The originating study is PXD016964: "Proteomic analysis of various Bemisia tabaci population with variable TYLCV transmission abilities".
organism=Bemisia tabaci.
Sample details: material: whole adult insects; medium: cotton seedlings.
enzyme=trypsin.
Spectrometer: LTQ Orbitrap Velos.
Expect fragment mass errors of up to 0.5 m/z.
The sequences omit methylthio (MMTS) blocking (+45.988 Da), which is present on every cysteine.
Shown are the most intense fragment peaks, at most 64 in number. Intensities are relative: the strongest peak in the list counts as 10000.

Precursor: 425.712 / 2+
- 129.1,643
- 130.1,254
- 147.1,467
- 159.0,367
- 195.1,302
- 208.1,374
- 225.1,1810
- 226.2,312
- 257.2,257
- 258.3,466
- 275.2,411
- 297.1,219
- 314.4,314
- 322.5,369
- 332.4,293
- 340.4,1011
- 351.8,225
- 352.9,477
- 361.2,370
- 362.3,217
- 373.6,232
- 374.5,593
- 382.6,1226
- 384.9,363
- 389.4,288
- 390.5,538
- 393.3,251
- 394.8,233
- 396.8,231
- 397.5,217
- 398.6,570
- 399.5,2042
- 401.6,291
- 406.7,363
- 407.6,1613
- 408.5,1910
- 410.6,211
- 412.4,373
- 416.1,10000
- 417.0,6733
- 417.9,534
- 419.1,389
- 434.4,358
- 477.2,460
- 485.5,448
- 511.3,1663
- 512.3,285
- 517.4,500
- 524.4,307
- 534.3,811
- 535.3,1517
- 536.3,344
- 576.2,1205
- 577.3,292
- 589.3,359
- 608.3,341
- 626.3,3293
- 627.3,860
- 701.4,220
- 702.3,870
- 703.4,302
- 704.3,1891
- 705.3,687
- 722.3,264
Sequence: SHDHVQK, 0.99
Formula: C35H55N13O12 | Share of listed intensity explained: 26% | Taxon: Bemisia tabaci | Measured neutral mass: 849.409 Da | Residues whose order the peaks leave open: S1-H2
Explained peaks: y1-H2O at 129.1 | y1 at 147.1 | b2 at 225.1 | y2 at 275.2 | b4 at 477.2 | y4 at 511.3 | y4 iso1 at 512.3 | b5 at 576.2 | b5 iso1 at 577.3 | y5-H2O at 608.3 | y5 at 626.3 | y5 iso1 at 627.3 | b6 at 704.3 | b6 iso1 at 705.3